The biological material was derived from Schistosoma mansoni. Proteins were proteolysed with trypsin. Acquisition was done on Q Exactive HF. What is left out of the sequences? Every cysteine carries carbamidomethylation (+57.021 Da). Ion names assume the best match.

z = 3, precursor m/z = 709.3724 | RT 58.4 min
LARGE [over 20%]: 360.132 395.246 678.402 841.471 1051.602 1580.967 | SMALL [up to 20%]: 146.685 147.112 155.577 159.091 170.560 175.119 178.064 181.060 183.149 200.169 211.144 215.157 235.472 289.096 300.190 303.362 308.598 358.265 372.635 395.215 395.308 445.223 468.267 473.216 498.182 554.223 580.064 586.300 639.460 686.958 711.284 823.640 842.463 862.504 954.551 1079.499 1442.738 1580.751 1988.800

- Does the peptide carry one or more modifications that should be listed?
  No modifications to list.

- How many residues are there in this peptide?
  It has 19 residues.

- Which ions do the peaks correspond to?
  y1 (175.119); internal PL-CO (183.149); internal PL (211.144); b2 (289.096); b3 (360.132); a4 (445.223); y4 (468.267); b4 (473.216); b5 (586.300); y6 (678.402); y7 (841.471); y8 (954.551); y9 (1051.602)

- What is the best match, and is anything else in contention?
  1. CQAIIVDTSSPLYPIHGVR (confident, 99%)

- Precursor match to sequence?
  The calculated value is m/z 709.3736, and the resulting error is -1.7 ppm.

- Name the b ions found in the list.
  b2, b3, b4 and b5.

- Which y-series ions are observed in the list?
  y1, y4, y6, y7, y8 and y9.